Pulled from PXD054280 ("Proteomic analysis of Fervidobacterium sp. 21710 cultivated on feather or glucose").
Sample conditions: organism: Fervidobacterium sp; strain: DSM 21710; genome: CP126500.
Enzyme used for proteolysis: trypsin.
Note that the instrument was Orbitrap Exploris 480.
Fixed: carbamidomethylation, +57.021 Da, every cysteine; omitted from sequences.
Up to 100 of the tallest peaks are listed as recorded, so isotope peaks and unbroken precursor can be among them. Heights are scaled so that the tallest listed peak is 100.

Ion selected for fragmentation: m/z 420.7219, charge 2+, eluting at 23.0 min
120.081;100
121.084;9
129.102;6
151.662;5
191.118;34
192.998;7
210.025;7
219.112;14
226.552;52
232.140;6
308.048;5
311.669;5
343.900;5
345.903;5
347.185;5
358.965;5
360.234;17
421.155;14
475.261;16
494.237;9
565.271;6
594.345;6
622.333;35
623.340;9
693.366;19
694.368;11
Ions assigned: 120.081 is imm(F); 121.084 is imm(F) 13C; 129.102 is y1-18; 191.118 is a2; 219.112 is b2; 311.669 is y5^2+; 347.185 is y6^2+; 360.234 is y3; 475.261 is y4; 622.333 is y5; 623.340 is y5 13C; 693.366 is y6; 694.368 is y6 13C
Top candidate: FAFDGRK, 98%
PTMs: none; Molecular formula: C39H57N11O10; Bond coverage: 4 of 6; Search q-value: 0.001; Precursor neutral mass: 839.429 Da; Residues whose order the peaks leave open: G5-K7